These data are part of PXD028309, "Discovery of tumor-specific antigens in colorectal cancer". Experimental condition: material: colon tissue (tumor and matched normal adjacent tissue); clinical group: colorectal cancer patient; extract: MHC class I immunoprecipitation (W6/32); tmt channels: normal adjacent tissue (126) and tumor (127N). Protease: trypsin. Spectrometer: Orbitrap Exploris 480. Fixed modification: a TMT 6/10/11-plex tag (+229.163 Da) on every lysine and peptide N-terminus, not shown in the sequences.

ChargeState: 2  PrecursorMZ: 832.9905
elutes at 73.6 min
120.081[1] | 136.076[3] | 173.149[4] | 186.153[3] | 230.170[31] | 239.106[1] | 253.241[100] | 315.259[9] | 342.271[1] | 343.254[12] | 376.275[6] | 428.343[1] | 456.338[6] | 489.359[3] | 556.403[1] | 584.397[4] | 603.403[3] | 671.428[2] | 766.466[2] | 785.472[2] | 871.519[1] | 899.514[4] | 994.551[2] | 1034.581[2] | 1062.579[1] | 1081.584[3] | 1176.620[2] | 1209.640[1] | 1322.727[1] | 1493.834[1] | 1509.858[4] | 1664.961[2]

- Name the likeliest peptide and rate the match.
  1. IIQSGGNYNLK	99%

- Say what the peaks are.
  376.275: y1
489.359: y2
603.403: y3
766.466: y4
994.551: y7
1081.584: y8
1209.640: y9
1322.727: y10
343.254: b1
456.338: b2
584.397: b3
671.428: b4
785.472: b6
899.514: b7
1062.579: b8
1176.620: b9
315.259: a1
428.343: a2
556.403: a3
871.519: a7
1034.581: a8
136.076: immonium Y
230.170: intact tag